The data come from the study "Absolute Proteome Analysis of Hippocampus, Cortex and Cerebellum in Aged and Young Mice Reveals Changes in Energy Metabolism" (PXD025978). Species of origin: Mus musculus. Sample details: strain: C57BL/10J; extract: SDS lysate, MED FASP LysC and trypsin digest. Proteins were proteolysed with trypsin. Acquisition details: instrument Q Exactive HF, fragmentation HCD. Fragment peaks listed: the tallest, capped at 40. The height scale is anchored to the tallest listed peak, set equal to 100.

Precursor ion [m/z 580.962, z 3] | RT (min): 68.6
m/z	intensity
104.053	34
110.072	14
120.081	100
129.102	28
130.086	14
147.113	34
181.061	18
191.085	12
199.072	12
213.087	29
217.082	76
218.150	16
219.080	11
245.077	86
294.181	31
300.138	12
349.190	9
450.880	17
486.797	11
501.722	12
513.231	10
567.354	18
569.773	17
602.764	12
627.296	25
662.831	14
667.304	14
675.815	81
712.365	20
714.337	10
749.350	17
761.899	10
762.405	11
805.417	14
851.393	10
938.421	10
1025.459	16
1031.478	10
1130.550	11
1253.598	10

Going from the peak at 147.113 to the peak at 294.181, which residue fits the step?
The residue matching the gap of 147.068 is phenylalanine (F), residue mass 147.068.

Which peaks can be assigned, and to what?
ion	m/z
M immonium	104.053
F immonium	120.081
y1-H2O	129.102
y1-NH3	130.086
y1	147.113
a2	191.085
b2	219.080
y2	294.181
b3-H2O	300.138
y11++	662.831
y12++	712.365
y13++	761.899
y13++ M+1	762.405
y14++	805.417

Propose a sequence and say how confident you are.
MSVVAPVREEYADFK [high]